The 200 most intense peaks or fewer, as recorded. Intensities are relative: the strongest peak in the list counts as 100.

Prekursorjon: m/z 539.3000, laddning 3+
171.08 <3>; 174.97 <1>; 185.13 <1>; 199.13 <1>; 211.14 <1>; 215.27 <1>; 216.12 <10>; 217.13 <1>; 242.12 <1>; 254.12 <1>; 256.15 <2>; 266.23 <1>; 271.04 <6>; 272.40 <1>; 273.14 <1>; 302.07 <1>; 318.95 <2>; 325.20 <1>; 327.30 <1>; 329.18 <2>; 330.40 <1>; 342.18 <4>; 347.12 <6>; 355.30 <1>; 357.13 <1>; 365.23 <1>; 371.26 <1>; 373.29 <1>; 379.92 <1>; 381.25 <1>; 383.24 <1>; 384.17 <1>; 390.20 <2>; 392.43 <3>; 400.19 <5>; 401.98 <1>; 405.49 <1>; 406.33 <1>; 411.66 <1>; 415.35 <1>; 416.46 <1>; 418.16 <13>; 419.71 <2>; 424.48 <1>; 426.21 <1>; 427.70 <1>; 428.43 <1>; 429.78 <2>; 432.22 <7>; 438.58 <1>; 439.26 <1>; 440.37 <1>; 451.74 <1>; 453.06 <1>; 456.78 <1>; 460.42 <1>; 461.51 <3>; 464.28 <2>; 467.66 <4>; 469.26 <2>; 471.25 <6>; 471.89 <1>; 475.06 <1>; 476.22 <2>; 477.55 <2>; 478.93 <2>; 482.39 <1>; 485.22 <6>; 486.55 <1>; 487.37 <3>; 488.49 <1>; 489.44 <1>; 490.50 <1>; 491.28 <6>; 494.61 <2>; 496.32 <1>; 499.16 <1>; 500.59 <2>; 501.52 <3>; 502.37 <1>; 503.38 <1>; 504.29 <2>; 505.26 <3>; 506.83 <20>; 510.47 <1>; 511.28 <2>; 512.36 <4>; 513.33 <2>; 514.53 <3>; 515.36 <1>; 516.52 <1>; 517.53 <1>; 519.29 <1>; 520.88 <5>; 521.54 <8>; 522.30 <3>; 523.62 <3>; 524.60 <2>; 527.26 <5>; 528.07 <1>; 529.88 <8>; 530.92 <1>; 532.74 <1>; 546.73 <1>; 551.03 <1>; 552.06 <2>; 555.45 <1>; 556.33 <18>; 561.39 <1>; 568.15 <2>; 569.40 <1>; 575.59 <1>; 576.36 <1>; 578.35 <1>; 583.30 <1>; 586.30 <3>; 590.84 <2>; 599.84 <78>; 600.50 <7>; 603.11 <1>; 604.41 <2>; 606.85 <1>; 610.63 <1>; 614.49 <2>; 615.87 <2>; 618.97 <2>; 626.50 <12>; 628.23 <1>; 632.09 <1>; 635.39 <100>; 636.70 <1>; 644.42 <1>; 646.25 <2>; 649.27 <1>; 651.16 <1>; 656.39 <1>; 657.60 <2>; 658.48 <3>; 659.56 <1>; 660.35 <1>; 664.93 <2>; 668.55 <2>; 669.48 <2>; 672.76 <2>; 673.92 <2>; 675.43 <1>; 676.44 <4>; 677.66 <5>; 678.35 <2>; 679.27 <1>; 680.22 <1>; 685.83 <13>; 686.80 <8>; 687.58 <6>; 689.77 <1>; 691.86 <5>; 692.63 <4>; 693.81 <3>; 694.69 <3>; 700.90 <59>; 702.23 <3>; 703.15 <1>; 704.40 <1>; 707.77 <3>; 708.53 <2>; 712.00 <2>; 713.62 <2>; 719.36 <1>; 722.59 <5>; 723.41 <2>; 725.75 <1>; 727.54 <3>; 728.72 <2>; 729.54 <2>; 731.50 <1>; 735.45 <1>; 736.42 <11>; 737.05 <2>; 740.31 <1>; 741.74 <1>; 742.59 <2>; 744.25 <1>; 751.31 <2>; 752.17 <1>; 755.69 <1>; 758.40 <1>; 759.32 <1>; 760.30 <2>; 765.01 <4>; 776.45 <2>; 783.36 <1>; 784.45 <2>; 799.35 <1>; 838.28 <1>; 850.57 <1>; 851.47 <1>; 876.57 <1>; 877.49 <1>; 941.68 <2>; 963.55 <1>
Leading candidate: SGAMASVAPIISEVKR (confidence 0.99)
Calculated mass: 1614.8763 Da; Explained intensity: 49%; Bond coverage: 8 of 15; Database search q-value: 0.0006; Taxon: Staphylococcus aureus; Neutral mass: 1614.878 Da
Assigned peaks:
m/z 635.39: y12++
m/z 599.84: y11++
m/z 700.90: y13++
m/z 506.83: y9++
m/z 556.33: y10++
m/z 418.16: b5
m/z 626.50: y12-H2O++
m/z 736.42: y14++
m/z 216.12: b3
m/z 471.25: y8++
m/z 347.12: b4
m/z 765.01: y15++
m/z 586.30: b7-H2O
m/z 505.26: b6
m/z 941.68: y8
m/z 604.41: b7

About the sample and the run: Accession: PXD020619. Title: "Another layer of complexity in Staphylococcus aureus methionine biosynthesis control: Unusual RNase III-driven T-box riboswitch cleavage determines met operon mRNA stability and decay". The material is from Staphylococcus aureus subsp. aureus str. Newman. Enzyme: trypsin. The data were collected using CID fragmentation. Fragments were measured at unit resolution, so match them within 0.5 m/z.